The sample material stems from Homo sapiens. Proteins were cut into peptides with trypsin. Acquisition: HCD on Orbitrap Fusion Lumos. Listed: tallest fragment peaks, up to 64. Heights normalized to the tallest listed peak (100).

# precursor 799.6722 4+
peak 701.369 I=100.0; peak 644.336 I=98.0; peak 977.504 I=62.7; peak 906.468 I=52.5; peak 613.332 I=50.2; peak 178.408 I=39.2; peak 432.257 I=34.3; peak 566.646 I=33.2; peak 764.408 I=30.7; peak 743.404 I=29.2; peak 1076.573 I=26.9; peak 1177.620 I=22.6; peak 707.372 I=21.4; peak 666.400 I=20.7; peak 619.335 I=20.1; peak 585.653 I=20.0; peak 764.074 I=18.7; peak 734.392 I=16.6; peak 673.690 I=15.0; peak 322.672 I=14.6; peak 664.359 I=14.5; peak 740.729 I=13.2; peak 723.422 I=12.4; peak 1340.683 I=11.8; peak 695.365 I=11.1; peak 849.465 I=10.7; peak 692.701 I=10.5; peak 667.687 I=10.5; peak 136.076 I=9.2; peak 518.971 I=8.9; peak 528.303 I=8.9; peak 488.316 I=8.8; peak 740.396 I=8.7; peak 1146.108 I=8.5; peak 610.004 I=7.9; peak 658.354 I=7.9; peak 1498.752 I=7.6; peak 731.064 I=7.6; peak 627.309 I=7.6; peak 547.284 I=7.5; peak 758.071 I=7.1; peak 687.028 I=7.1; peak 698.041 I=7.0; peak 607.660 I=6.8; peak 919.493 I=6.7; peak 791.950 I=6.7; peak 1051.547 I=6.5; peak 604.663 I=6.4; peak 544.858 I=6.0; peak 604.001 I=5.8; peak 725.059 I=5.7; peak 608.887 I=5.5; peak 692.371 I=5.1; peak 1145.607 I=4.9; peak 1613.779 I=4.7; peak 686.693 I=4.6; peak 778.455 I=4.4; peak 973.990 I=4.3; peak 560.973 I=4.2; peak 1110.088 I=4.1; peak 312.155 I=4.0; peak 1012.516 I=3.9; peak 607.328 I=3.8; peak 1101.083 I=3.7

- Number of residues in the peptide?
  Residues: 23.

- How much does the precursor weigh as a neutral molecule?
  3194.660 Da, which is the difference m/z − 1.00728 multiplied by 4.

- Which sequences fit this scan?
  [TMTpro]-K[TMTpro]THIQDNHDGTYTVAYVPDVTGR
Estimated confidence: 0.99

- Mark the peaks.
  y(4) 432.26
y(5) 547.28
y(6) 644.34
y(6)(2+) 322.67
y(7) 743.40
y(8) 906.47
y(9) 977.50
y(10) 1076.57
y(11) 1177.62
y(12) 1340.68
y(14) 1498.75
y(15) 1613.78
b(3)(2+) 488.32
b(4)(2+) 544.86
b(5)(2+) 608.89
b(6)(2+) 666.40
b(7)(2+) 723.42
b(8)(2+) 791.95
b(8)(3+) 528.30
b(9)(2+) 849.47
b(9)(3+) 566.65
b(10)(3+) 585.65
b(11)(3+) 619.34
b(12)(3+) 673.69
b(13)(3+) 707.37
b(14)(2+) 1110.09
b(14)(3+) 740.40
b(15)(2+) 1145.61
b(15)(3+) 764.07
y(6)-NH3 627.31
b(11)-H2O(2+) 919.49
b(13)-H2O(2+) 1051.55
b(14)-H2O(2+) 1101.08
internal VPD 312.16
imm(Y) 136.08
b(14)(3+)+i 740.73
b(15)(3+)+i 764.41
b(15)(2+)+i 1146.11

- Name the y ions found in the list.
  y4, y5, y6, y7, y8, y9, y10, y11, y12, y14 and y15.

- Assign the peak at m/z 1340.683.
  The peak at m/z 1340.683 is y(12): the last 12 residues (YTVAYVPDVTGR), charge 1+.

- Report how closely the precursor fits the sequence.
  Referenced to the computed m/z of 799.6724, the error is -0.3 ppm.

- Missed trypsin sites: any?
  The count is 1, after K1.